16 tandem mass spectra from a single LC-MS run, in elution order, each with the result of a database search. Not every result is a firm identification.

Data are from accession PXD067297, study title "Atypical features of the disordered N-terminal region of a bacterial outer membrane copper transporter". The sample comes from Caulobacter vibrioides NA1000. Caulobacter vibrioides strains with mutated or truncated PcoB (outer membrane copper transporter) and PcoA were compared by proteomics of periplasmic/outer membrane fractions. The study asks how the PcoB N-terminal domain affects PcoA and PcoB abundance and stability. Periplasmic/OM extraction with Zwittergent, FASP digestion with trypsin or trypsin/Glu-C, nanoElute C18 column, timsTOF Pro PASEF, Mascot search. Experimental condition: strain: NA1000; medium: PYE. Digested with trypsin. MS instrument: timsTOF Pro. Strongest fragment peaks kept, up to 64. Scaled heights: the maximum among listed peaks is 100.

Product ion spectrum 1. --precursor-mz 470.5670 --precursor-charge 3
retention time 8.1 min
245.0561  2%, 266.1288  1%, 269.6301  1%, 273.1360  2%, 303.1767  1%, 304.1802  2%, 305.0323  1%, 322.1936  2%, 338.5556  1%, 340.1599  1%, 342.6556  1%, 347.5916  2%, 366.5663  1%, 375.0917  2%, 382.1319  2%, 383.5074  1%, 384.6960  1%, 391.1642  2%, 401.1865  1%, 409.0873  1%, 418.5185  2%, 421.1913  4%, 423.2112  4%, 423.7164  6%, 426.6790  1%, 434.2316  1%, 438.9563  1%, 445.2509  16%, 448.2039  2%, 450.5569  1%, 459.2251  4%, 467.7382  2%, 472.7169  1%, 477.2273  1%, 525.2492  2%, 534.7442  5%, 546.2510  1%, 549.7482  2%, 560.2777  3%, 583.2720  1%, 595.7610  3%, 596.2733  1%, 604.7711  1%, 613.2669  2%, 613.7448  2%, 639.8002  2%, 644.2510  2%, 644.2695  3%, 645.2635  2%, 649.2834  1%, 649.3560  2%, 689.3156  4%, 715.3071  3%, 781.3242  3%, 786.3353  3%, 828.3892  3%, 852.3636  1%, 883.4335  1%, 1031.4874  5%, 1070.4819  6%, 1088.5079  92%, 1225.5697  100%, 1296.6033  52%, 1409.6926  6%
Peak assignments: 303.1767 [y2], 445.2509 [y4], 560.2777 [y5], 689.3156 [y6], 423.2112 [y7^2+], 1031.4874 [y9], 1088.5079 [y10], 1225.5697 [y11], 1296.6033 [y12], 828.3892 [y7-NH3], 604.7711 [y11-NH3^2+], 639.8002 [y12-H2O^2+], 304.1802 [b3-H2O], 1409.6926 [precursor]
Peptide candidates: {"IAHGADREDAAQR": 0.99}
Formula: C56H92N22O21; Backbone bonds with an ion: 9 of 12; Protein match: Methylcrotonyl-CoA carboxylase biotin-containing subunit (CCNA_02250, A0A0H3C9X8); Taxon: Caulobacter vibrioides; Observed mass: 1408.679 Da; Residues the ladder does not order: A5-D6, Q12-R13

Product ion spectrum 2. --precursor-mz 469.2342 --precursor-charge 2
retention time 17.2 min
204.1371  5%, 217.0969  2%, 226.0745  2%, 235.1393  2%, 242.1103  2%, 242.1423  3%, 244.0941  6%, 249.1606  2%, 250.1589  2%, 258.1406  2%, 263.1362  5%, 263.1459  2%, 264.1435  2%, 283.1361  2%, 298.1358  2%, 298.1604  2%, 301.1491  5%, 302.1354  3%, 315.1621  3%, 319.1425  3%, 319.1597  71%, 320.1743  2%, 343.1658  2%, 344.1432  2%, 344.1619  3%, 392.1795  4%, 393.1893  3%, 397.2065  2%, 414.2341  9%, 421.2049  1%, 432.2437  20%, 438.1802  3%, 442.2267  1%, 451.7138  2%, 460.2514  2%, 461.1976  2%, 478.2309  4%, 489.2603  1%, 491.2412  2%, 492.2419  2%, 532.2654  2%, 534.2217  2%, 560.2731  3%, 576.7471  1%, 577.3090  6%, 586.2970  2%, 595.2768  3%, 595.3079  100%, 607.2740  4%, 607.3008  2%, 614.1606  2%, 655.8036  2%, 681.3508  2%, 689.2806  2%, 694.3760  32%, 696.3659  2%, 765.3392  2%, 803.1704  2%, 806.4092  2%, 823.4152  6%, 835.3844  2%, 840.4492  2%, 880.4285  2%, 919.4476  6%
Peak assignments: 204.1371 [y2], 319.1597 [y3], 432.2437 [y4], 595.3079 [y5], 298.1604 [y5^2+], 694.3760 [y6], 823.4152 [y7], 880.4285 [y8], 244.0941 [b3], 343.1658 [b4], 301.1491 [y3-H2O], 302.1354 [y3-NH3], 414.2341 [y4-H2O], 806.4092 [y7-NH3], 263.1362 [int(VY)], 392.1795 [int(EVY)]
Peptide candidates: {"GGEVYIN[Deamidated]GK": 0.99}
Formula: C41H64N10O15; Backbone bonds with an ion: 7 of 8; Protein match: Signal peptidase I (CCNA_01629, A0A0H3C8K1); Taxon: Caulobacter vibrioides; Observed mass: 936.454 Da; Residues the ladder does not order: G8-K9

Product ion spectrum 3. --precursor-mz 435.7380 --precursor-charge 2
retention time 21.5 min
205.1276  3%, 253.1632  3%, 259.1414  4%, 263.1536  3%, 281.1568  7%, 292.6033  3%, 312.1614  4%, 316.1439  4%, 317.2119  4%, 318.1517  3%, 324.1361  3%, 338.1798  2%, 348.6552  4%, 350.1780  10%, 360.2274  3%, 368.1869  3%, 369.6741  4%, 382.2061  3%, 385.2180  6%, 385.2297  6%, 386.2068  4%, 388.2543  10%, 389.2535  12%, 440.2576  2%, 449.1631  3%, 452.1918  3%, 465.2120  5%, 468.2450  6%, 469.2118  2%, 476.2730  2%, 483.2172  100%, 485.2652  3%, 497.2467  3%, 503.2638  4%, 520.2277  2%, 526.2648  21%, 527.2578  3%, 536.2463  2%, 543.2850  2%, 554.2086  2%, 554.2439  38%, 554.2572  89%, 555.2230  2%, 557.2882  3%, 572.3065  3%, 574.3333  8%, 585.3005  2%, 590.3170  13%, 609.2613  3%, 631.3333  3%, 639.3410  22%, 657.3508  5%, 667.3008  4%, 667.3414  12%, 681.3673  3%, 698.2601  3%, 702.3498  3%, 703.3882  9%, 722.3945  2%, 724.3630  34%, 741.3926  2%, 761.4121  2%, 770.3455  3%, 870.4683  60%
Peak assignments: no ion series assigned
Peptide candidates: no confident match
Observed mass: 869.461 Da

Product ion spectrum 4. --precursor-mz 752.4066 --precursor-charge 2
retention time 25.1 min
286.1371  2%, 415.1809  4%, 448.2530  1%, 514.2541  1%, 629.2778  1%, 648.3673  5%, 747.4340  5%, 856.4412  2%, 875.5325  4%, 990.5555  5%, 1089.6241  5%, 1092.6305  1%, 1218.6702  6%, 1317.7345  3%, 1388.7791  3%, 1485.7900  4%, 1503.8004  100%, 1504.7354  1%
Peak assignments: 448.2530 [y4], 648.3673 [y6], 747.4340 [y7], 875.5325 [y8], 990.5555 [y9], 1089.6241 [y10], 1218.6702 [y11], 1317.7345 [y12], 1388.7791 [y13], 286.1371 [b3], 415.1809 [b4], 514.2541 [b5], 629.2778 [b6], 856.4412 [b8], 1503.8004 [precursor]
Peptide candidates: {"DAVEVDKVTVTATR": 0.99}
Formula: C63H110N18O24; Backbone bonds with an ion: 9 of 13; Protein match: TonB-dependent outer membrane channel HutA (hutA, A0A0H3CA06); Taxon: Caulobacter vibrioides; Observed mass: 1502.799 Da; Residues the ladder does not order: T9-V10, T11-R14

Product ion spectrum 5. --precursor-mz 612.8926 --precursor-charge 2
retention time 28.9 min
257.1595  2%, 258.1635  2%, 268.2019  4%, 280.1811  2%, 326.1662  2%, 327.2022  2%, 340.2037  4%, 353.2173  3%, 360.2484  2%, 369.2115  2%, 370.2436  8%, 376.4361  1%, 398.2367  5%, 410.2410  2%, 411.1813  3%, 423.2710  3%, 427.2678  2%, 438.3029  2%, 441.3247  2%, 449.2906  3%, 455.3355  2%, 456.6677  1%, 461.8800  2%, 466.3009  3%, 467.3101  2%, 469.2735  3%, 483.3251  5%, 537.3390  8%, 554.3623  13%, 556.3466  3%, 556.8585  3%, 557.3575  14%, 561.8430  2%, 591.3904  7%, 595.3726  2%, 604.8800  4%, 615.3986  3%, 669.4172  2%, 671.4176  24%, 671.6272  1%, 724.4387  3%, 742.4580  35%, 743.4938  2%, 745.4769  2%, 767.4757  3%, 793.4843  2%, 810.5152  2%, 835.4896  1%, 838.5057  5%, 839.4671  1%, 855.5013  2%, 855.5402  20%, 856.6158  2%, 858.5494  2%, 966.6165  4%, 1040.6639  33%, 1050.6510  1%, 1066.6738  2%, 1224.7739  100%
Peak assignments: 671.4176 [y7], 742.4580 [y8], 855.5402 [y9], 1040.6639 [y10], 556.3466 [y11^2+], 370.2436 [b3], 483.3251 [b4], 554.3623 [b5], 767.4757 [b8], 838.5057 [b9], 1050.6510 [b11], 353.2173 [b3-NH3], 466.3009 [b4-NH3], 537.3390 [b5-NH3], 455.3355 [a4], 810.5152 [a9], 1224.7739 [precursor], 257.1595 [int(AK[Carbamidomethyl])], 327.2022 [int(GVAV)], 427.2678 [int(K[Carbamidomethyl]LAG)]
Peptide candidates: {"LAK[Carbamidomethyl]LAGGVAVIR": 0.90}
Formula: C55H101N17O14; Backbone bonds with an ion: 8 of 11; Protein match: Chaperonin GroEL (groEL, B8H163); Taxon: Caulobacter vibrioides; Observed mass: 1223.771 Da; Residues the ladder does not order: G6-V8, V10-I11

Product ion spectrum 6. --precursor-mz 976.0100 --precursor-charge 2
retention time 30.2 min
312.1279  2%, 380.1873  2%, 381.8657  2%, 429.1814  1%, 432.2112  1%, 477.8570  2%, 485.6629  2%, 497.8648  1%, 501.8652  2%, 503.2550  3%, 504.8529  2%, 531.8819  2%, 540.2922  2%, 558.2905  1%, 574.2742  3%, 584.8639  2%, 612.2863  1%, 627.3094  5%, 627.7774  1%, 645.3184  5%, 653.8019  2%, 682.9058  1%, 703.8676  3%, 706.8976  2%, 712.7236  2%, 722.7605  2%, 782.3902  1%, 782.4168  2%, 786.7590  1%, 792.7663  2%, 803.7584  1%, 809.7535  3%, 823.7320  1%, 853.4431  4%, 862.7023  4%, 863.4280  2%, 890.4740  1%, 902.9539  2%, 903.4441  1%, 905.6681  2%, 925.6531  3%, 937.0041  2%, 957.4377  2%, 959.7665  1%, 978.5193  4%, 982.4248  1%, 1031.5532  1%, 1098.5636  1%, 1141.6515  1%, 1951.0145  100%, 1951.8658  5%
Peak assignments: 782.4168 [y6], 853.4431 [y7], 432.2112 [b5], 503.2550 [b6], 574.2742 [b7], 645.3184 [b8], 1098.5636 [b12], 902.9539 [b18^2+], 627.3094 [b8-H2O], 1951.0145 [precursor]
Peptide candidates: {"TATASAAAPVKEAPYFVEK": 0.90}
Formula: C89H139N21O28; Backbone bonds with an ion: 7 of 18; Protein match: ferredoxin--NADP(+) reductase (CCNA_03314, A0A0H3CCT2); Taxon: Caulobacter vibrioides; Observed mass: 1950.005 Da; Residues the ladder does not order: T1-S5, P9-E12, P14-E18

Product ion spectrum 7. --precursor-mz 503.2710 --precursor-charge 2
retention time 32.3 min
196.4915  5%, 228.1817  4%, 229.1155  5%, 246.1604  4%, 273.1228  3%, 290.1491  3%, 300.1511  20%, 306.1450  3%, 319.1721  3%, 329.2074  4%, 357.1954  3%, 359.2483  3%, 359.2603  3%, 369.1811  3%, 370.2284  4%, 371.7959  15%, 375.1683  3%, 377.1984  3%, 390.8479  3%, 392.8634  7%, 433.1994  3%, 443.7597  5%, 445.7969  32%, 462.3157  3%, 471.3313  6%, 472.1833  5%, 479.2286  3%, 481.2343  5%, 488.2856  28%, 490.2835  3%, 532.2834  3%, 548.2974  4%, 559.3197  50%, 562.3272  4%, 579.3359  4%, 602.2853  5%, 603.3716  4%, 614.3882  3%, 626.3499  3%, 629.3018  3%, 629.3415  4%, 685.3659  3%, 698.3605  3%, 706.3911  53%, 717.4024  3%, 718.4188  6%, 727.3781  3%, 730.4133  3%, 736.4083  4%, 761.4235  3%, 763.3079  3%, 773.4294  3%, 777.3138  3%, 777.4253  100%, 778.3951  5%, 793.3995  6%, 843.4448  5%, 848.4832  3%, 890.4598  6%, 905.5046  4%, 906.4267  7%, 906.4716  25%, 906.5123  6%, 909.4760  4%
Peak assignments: 246.1604 [y2], 488.2856 [y4], 559.3197 [y5], 706.3911 [y6], 777.4253 [y7], 906.4716 [y8], 229.1155 [b2], 300.1511 [b3], 629.3018 [b6-H2O], 290.1491 [int(AFA)]
Peptide candidates: {"VEAFAELAR": 0.99}
Formula: C45H72N12O14; Backbone bonds with an ion: 6 of 8; Protein match: Protein QmcA (CCNA_03485, A0A0H3CDE5); Taxon: Caulobacter vibrioides; Observed mass: 1004.527 Da; Residues the ladder does not order: E6-L7, A8-R9

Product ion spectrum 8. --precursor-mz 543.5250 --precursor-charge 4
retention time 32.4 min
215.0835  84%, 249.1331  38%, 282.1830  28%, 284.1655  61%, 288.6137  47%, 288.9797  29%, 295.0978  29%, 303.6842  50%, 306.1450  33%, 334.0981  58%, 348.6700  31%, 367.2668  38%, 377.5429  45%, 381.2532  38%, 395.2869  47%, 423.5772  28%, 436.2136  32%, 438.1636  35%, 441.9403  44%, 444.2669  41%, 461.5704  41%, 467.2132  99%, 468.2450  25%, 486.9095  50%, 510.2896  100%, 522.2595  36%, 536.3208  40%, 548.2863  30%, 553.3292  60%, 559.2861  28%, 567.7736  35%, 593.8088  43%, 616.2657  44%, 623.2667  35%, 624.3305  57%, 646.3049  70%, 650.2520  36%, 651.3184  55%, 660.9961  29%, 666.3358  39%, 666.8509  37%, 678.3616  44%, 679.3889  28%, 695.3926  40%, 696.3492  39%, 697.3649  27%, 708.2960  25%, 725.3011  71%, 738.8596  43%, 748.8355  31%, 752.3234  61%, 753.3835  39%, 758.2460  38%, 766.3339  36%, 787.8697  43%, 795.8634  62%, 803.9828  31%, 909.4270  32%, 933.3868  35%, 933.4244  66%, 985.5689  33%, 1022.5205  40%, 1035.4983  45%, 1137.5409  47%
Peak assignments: 306.1450 [y5^2+], 933.4244 [y8], 467.2132 [y8^2+], 666.3358 [y12^2+], 795.8634 [y15^2+], 282.1830 [b3], 510.2896 [b5], 696.3492 [b7], 753.3835 [b8], 708.2960 [y6-NH3], 909.4270 [b10-H2O], 1022.5205 [b11-H2O]
Peptide candidates: {"PALLDADGSSIVVHANPDDHK": 0.90}
Formula: C93H147N27O33; Backbone bonds with an ion: 8 of 20; Protein match: Superoxide dismutase [Cu-Zn] (sodC, P20379); Taxon: Caulobacter vibrioides; Observed mass: 2170.071 Da; Residues the ladder does not order: P1-L3, L4-D5, S10-V13, H14-N16, P17-K21

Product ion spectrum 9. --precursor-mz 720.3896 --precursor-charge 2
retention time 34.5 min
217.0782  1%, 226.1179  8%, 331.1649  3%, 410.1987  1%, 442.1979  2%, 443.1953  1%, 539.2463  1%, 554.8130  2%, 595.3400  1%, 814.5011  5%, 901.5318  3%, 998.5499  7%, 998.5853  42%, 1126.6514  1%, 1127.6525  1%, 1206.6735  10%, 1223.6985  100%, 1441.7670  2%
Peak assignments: 814.5011 [y8], 901.5318 [y9], 998.5853 [y10], 1126.6514 [y11], 1223.6985 [y12], 217.0782 [b2], 442.1979 [b4], 539.2463 [b5], 554.8130 [y11-H2O^2+], 1206.6735 [y12-NH3], 226.1179 [int(PQ)], 1127.6525 [y11 isotope]
Peptide candidates: {"SEPQPSPSVLTGLK": 0.90}
Formula: C63H106N16O22; Backbone bonds with an ion: 5 of 13; Protein match: Zinc-finger protein (CCNA_01073, A0A0H3C792); Taxon: Caulobacter vibrioides; Observed mass: 1438.765 Da; Residues the ladder does not order: S1-E2, P7-K14

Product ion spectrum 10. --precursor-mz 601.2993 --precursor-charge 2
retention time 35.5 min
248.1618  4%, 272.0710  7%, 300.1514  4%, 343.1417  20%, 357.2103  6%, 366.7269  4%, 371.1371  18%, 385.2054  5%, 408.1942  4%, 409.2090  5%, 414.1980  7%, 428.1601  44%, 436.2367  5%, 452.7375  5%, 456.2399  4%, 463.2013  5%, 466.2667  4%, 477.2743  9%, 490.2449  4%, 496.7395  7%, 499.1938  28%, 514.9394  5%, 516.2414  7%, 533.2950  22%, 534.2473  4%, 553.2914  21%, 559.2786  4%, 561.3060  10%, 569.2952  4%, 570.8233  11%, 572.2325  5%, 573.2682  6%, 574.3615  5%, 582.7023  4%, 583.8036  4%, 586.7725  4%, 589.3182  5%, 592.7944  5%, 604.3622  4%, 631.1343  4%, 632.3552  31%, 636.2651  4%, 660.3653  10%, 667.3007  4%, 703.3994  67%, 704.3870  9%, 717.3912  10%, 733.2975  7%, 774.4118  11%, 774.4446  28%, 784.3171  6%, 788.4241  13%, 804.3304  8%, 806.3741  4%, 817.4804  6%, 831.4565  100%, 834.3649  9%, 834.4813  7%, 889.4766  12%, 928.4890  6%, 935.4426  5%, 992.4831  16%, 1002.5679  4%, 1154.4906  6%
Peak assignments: 248.1618 [y2], 533.2950 [y5], 632.3552 [y6], 703.3994 [y7], 774.4446 [y8], 831.4565 [y9], 272.0710 [b3], 371.1371 [b4], 428.1601 [b5], 499.1938 [b6], 784.3171 [b9], 343.1417 [a4], 592.7944 [precursor-NH3^2+], 385.2054 [int(AVDV)]
Peptide candidates: {"C[Pyro-carbamidomethyl]GAVGAAVDVATK": 0.70}
Observed mass: 1200.584 Da

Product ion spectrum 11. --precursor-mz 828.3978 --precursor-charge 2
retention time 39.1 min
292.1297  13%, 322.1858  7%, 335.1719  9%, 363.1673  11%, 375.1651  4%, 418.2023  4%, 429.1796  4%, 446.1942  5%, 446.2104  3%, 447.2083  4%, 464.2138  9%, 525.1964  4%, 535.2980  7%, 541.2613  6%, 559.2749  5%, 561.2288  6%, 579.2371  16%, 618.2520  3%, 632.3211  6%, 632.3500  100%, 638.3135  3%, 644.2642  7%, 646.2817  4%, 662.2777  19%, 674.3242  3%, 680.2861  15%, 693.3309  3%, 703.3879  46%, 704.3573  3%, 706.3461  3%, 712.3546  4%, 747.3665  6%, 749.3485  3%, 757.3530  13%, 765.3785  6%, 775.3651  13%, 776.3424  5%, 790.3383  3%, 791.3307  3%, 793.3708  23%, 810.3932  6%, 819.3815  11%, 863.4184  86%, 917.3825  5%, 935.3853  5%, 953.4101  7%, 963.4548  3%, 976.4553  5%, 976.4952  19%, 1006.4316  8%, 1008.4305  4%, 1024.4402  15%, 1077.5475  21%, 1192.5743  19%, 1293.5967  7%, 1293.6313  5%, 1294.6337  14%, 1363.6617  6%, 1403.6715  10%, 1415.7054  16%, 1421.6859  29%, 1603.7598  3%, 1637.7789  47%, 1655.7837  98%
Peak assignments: 322.1858 [y2], 535.2980 [y5], 632.3500 [y6], 703.3879 [y7], 863.4184 [y8], 976.4952 [y9], 1077.5475 [y10], 1192.5743 [y11], 1293.6313 [y12], 1421.6859 [y14], 292.1297 [b3], 363.1673 [b4], 464.2138 [b5], 579.2371 [b6], 680.2861 [b7], 793.3708 [b8], 953.4101 [b9], 1024.4402 [b10], 638.3135 [y12-H2O^2+], 674.3242 [y13-NH3^2+], 1403.6715 [y14-H2O], 561.2288 [b6-H2O], 662.2777 [b7-H2O], 775.3651 [b8-H2O], 935.3853 [b9-H2O], 1006.4316 [b10-H2O], 335.1719 [a4], 765.3785 [a8], 819.3815 [precursor-H2O^2+], 1655.7837 [precursor]
Peptide candidates: {"SFGATDTIC[Carbamidomethyl]APGGVFR": 0.99}
Formula: C72H110N20O23S; Backbone bonds with an ion: 11 of 15; Protein match: Vitamin B12 receptor (CCNA_01826, A0A0H3C7I0); Taxon: Caulobacter vibrioides; Observed mass: 1654.781 Da; Residues the ladder does not order: S1-F2, G12-V14, F15-R16

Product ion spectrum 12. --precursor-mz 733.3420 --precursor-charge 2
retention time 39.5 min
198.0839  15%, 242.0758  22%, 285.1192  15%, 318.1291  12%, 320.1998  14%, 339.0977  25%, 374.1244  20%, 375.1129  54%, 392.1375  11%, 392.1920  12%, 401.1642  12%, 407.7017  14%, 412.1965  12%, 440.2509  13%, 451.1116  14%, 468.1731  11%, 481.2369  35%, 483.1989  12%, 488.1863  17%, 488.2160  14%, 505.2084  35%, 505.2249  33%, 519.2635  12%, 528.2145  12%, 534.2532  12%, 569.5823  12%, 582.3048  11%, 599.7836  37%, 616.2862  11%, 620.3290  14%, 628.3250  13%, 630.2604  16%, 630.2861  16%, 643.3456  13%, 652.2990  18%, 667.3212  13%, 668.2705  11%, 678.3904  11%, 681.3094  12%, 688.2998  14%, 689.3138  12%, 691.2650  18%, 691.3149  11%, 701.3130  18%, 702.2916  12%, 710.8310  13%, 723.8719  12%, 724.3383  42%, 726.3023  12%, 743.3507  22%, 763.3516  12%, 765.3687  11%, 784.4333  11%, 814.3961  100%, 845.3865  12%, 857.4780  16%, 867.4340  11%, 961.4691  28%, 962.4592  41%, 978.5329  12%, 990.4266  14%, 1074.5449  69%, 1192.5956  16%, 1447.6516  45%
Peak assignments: 392.1375 [y4], 505.2249 [y5], 652.2990 [y6], 765.3687 [y7], 630.2604 [b7], 701.3130 [b8], 814.3961 [b9], 961.4691 [b10], 1074.5449 [b11], 374.1244 [y4-H2O], 375.1129 [y4-NH3], 724.3383 [precursor-H2O^2+]
Peptide candidates: {"APTSADSALFLSNGD": 0.75}
Observed mass: 1464.669 Da

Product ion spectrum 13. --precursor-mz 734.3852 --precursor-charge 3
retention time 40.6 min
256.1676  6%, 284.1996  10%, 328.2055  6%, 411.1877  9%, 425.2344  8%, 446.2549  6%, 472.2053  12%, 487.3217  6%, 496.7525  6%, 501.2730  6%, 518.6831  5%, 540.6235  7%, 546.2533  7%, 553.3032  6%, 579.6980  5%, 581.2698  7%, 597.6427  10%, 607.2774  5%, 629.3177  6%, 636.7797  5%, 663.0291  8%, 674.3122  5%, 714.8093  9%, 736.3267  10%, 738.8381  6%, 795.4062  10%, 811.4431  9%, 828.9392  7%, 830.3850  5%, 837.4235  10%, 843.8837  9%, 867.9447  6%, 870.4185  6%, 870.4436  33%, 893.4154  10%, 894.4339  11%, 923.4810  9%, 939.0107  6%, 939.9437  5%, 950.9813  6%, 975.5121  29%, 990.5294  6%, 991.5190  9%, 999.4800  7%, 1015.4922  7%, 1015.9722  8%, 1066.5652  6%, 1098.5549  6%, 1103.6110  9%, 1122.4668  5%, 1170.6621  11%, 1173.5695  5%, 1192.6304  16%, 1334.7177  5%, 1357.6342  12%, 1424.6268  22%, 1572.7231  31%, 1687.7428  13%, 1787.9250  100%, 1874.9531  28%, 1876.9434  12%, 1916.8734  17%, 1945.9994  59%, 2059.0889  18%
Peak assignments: no ion series assigned
Peptide candidates: no peptide assigned
Observed mass: 2200.134 Da

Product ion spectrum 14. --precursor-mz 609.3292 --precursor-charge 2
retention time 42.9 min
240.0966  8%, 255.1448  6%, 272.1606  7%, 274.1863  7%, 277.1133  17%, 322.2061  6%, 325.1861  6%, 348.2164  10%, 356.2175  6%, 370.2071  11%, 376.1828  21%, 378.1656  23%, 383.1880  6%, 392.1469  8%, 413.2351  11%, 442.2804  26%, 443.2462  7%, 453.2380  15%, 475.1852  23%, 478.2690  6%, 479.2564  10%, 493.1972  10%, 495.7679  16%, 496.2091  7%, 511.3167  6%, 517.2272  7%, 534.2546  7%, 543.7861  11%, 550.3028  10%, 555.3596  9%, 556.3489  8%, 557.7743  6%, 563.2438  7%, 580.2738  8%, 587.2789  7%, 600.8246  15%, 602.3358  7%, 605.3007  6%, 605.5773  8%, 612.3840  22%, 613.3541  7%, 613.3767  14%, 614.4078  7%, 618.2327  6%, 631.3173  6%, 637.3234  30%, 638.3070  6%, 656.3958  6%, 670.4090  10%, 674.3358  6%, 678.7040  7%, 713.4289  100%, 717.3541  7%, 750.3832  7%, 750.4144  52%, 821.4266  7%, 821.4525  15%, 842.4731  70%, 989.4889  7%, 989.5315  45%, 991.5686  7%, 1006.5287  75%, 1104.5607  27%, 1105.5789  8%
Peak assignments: 442.2804 [y4], 555.3596 [y5], 612.3840 [y6], 713.4289 [y7], 842.4731 [y8], 989.5315 [y9], 1104.5607 [y10], 376.1828 [b3], 255.1448 [y2-NH3], 348.2164 [y7-H2O^2+], 413.2351 [y8-NH3^2+], 543.7861 [y10-H2O^2+], 600.8246 [precursor-NH3^2+], 272.1606 [int(TGL)], 378.1656 [int(FET)], 392.1469 [int(DFE)]
Peptide candidates: {"IDFETGLGLPR": 0.99}
Formula: C55H88N14O17; Backbone bonds with an ion: 7 of 10; Protein match: TonB-dependent outer membrane receptor ChvT (chvT, A0A0H3CCA6); Taxon: Caulobacter vibrioides; Observed mass: 1216.644 Da; Residues the ladder does not order: G8-R11

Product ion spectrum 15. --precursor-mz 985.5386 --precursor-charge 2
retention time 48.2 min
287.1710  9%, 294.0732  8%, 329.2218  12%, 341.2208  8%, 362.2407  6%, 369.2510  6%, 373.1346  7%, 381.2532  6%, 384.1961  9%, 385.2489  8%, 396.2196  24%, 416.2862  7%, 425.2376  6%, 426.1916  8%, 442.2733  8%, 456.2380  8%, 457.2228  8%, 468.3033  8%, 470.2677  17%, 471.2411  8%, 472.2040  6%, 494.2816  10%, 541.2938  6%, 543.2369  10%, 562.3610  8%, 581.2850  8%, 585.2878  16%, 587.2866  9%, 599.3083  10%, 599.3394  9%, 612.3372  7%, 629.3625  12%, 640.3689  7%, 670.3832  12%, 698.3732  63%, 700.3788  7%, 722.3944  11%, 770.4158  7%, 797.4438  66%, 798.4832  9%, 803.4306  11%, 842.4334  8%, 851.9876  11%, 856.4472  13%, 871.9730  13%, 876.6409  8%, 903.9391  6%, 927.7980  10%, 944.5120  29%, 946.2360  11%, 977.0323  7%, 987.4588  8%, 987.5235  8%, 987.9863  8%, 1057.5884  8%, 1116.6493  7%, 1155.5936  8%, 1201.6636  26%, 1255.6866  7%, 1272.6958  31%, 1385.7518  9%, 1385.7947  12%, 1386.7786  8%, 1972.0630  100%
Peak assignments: 629.3625 [y6], 797.4438 [y8], 944.5120 [y9], 1057.5884 [y10], 1201.6636 [y12], 1272.6958 [y13], 1385.7947 [y14], 472.2040 [b5], 585.2878 [b6], 698.3732 [b7], 856.4472 [b9], 612.3372 [y6-NH3], 1255.6866 [y13-NH3], 1155.5936 [b12-H2O], 977.0323 [precursor-NH3^2+], 369.2510 [int(AIIA)], 373.1346 [int(EN[Deamidated]GA)]
Peptide candidates: {"VEN[Deamidated]GAIIASGLFPATNPVAK": 0.85}
Formula: C89H144N22O28; Backbone bonds with an ion: 9 of 19; Protein match: TonB-dependent outer membrane receptor (CCNA_01149, A0A0H3C8R7); Taxon: Caulobacter vibrioides; Observed mass: 1969.063 Da; Residues the ladder does not order: V1-A5, P13-A14, T15-K20

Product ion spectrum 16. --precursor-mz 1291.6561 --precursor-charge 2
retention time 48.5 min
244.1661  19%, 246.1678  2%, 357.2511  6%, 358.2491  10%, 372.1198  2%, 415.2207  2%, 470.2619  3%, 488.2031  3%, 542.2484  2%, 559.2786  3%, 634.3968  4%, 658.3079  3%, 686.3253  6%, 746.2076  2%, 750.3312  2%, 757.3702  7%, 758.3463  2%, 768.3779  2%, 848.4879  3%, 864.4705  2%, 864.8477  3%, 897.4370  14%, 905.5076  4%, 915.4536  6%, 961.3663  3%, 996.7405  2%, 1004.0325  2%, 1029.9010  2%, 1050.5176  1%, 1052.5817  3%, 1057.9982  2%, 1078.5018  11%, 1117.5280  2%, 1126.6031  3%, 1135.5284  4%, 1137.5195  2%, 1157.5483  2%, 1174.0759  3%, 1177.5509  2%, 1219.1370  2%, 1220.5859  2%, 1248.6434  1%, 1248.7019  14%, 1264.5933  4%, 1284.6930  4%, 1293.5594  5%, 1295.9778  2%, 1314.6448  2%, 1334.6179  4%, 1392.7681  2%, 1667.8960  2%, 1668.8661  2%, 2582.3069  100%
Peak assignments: 244.1661 [y2], 357.2511 [y3], 848.4879 [y7], 905.5076 [y8], 1052.5817 [y9], 1248.7019 [y11], 1667.8960 [y16], 488.2031 [b5], 686.3253 [b7], 757.3702 [b8], 915.4536 [b10], 1078.5018 [b11], 1135.5284 [b12], 1334.6179 [b15], 897.4370 [b10-H2O], 1117.5280 [b12-H2O], 1050.5176 [a11], 2582.3069 [precursor], 415.2207 [int(SEVV)]
Peptide candidates: {"AEASEVVASAYGGAAPVFGSQYIIPK": 0.90}
Formula: C118H180N28O37; Backbone bonds with an ion: 12 of 25; Protein match: NADP-dependent malic enzyme (CCNA_02704, A0A0H3CCV7); Taxon: Caulobacter vibrioides; Observed mass: 2581.298 Da; Residues the ladder does not order: A1-E5, S9-A10, G13-A15, P16-V17, S20-I23, P25-K26